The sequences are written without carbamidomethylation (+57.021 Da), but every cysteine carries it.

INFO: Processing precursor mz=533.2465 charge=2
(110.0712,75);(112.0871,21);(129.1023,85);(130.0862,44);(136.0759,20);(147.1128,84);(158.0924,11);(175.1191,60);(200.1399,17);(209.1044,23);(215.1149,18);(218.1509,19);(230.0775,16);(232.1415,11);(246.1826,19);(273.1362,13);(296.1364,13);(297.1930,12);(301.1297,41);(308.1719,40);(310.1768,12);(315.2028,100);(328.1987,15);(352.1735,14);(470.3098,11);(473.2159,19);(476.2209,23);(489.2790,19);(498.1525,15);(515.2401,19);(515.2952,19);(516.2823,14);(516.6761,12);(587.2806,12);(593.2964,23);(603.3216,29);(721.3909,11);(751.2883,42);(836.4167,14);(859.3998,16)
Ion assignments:
147.11	y1 +K
218.15	y2 +A
315.20	y3 +P
593.30	y5 +YD
721.39	y6 +K
836.42	y7 +D
476.22	y8++ +D
230.08	b2 +ND
751.29	b6
129.10	y1-H2O
130.09	y1-NH3
200.14	y2-H2O
297.19	y3-H2O
136.08	immonium Y
Candidate peptides:
  NDDKYDPAK, probability 99%
PTMs: none; Elemental formula: C45H68N12O18; Monoisotopic mass: 1064.4775 Da; Error: +0.9 ppm; Matched intensity: 47%; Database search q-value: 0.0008; Protein: Glyceraldehyde-3-phosphate dehydrogenase (gap, A0A857DIQ6); Neutral mass: 1064.478 Da; Residues whose order the peaks leave open: Y5-D6

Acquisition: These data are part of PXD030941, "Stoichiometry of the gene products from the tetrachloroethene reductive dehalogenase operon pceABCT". Organism(s): Dehalobacter restrictus. Enzyme: trypsin. MS2 spectra: HCD, acquired on Orbitrap Exploris 480.